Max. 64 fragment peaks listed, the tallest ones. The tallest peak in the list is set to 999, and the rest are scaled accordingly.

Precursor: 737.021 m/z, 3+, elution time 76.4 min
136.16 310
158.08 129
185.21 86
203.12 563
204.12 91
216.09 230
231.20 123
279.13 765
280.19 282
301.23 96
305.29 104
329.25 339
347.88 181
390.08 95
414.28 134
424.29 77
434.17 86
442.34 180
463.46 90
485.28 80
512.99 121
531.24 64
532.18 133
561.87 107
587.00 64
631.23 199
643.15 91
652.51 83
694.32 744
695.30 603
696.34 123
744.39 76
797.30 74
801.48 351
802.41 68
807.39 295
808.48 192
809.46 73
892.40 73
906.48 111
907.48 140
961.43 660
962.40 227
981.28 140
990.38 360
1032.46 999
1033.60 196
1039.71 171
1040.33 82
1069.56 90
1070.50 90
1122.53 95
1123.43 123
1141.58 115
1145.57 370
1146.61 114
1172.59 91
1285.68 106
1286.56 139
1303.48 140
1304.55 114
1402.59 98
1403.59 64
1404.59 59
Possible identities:
1) MVEDQGHEITYVLPYESAK 99%
Formula: C98H149N23O33S | Calculated monoisotopic mass: 2208.0409 Da | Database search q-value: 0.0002 | Protein: P-type phospholipid transporter (abca1b, E7F2Y6) | Protein positions: 1211-1229 | Species: Danio rerio | Observed mass: 2208.041 Da | Order not shown by the fragments: E3-H7, E8-T10, P14-Y15, S17-A18
Peak identities: 1032.46 = b18²⁺ | 694.32 = y6 | 203.12 = a2 | 990.38 = y17²⁺ | 136.16 = imm. Y | 807.39 = y7 | 808.48 = y7+i | 347.88 = y6²⁺ | 1039.71 = y18²⁺ | 1303.48 = b11 | 231.20 = b2 | 1304.55 = b11+i | 906.48 = y8 | 561.87 = b10-H2O²⁺ | 305.29 = y3 | 1402.59 = b12 | 1122.53 = b10-H2O | 643.15 = b6-NH3 or b11-H2O²⁺ | 1069.56 = y9 | 434.17 = y4 | 652.51 = b11²⁺ | 797.30 = b7 | 1403.59 = b12+i

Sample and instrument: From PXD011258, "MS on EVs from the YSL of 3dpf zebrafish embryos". The sample was sourced from Danio rerio. The study characterises extracellular vesicles (exosomes) in zebrafish using CD63-pHluorin as a marker. EVs from cultured zebrafish fibroblasts were profiled first. Then EVs from dissociated 3 dpf embryos expressing CD63-pHluorin in the yolk syncytial layer were enriched by GFP-trap and compared with a background pull-down from non-expressing control embryos. Sample conditions: material: extracellular vesicles. Peptides were produced with trypsin as the protease. The spectra come from LTQ Orbitrap, and fragmentation was by HCD. Fragment m/z values are accurate only to about 0.5.